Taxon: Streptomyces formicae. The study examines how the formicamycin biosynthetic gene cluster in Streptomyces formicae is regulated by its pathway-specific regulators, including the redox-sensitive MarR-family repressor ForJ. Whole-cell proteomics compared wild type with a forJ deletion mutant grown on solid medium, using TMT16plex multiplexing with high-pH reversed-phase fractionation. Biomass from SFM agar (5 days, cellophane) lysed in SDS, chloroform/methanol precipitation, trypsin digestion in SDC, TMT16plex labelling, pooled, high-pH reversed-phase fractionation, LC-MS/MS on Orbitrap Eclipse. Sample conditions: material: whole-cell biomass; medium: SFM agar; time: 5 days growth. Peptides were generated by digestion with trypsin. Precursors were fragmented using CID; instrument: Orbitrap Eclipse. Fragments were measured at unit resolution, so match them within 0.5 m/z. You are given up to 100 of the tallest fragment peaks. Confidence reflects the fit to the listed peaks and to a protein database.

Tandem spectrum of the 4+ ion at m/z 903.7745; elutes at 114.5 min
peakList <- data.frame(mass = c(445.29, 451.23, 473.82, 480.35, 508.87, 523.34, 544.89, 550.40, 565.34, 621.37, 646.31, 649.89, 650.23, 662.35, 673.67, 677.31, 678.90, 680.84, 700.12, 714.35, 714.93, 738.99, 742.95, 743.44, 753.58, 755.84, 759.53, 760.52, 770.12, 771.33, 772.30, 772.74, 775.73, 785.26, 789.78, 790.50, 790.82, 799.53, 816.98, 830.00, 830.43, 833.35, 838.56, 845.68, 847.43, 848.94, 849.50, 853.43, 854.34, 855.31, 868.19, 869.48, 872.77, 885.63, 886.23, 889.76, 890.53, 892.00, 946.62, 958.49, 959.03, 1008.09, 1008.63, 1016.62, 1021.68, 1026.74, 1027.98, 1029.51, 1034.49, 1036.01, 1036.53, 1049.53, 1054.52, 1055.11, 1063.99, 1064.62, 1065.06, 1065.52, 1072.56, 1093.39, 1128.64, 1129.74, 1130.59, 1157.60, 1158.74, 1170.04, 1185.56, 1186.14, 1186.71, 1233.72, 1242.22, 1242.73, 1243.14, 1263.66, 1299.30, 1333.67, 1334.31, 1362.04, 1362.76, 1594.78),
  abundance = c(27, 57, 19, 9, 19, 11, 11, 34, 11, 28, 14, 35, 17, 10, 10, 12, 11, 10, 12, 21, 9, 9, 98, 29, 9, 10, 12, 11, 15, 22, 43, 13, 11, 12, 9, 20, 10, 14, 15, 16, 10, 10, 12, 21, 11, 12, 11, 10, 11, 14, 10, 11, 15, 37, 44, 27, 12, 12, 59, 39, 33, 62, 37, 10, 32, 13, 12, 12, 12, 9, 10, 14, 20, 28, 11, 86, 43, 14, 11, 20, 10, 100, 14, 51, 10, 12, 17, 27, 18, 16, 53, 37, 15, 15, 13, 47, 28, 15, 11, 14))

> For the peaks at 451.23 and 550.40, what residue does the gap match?
They sit 99.17 apart, and that matches valine (V) (residue mass 99.07).

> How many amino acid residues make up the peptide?
The peptide is 29 residues long.

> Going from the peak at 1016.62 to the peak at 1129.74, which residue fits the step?
A residue mass of 113.08, that of leucine or isoleucine (L/I), matches the observed gap of 113.12.

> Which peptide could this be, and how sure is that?
[TMTpro]-DLIIEAGLPSEVFQVVLGEGPVVGPELVK[TMTpro]
Reliability: 99%
Runners-up: none in contention

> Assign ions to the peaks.
y1 (451.23), y2 (550.40), y6 (946.62), y6^2 (473.82), y7^2 (523.34), y9^2 (621.37), y10^2 (649.89), y12^2 (742.95), y13^2 (799.53), y14^2 (848.94), y21^2 (1242.22), b4 (759.53), b7 (1016.62), b8 (1129.74), b15^2 (958.49), b16^2 (1008.09), b17^2 (1064.62), b18^2 (1093.39), b19^2 (1157.60), b20^2 (1186.14), b23^2 (1333.67), y24^2 or b24^2 (1362.76), b8+i (1130.59)